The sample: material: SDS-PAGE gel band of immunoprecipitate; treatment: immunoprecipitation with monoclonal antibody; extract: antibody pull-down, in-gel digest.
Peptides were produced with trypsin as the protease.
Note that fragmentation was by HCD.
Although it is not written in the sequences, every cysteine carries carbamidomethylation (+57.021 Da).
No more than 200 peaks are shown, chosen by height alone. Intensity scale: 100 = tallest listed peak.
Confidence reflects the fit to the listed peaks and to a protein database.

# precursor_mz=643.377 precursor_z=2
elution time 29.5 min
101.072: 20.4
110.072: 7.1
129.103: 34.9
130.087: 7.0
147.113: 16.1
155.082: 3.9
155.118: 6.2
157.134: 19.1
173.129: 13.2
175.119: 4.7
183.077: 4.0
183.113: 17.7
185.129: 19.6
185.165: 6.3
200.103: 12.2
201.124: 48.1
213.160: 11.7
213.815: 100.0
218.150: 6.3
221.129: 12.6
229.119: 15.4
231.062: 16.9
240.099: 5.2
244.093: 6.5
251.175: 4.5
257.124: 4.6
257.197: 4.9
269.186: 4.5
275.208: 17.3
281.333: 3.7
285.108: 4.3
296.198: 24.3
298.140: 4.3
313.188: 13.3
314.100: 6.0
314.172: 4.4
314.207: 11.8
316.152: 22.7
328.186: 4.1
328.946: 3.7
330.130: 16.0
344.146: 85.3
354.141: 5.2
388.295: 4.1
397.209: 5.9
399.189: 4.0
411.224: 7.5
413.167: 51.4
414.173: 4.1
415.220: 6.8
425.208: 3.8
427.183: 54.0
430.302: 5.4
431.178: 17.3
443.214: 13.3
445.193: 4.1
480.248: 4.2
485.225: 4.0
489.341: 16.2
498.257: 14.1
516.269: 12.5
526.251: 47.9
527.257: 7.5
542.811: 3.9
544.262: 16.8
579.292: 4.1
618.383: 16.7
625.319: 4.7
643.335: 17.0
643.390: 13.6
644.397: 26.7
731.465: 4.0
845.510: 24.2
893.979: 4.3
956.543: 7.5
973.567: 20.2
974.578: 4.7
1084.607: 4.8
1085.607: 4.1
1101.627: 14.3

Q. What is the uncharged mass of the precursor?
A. Subtract 1.00728 from the m/z and multiply the result by 2: 1284.739 Da.

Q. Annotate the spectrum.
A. 147.113 y1 | 275.208 y2 | 388.295 y3 | 489.341 y4 | 618.383 y5 | 731.465 y6 | 845.510 y7 | 973.567 y8 | 1101.627 y9 | 185.129 b2 | 313.188 b3 | 129.103 y1-18 | 130.087 y1-17 | 257.197 y2-18 | 956.543 y8-17 | 1084.607 y9-17 | 157.134 a2 | 101.072 immonium Q | 974.578 y8 iso1 | 1085.607 y9-17 iso1

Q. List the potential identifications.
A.
- LAQQNLETLKK	confident, 99%

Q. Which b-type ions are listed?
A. b2 and b3.

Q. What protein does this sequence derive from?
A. T-cell activation inhibitor, mitochondrial (TCAIM, Q8N3R3, Homo sapiens), residues 252 to 262.

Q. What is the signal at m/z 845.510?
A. Identity of m/z 845.510: y7 - the last 7 residues (NLETLKK), charge 1+.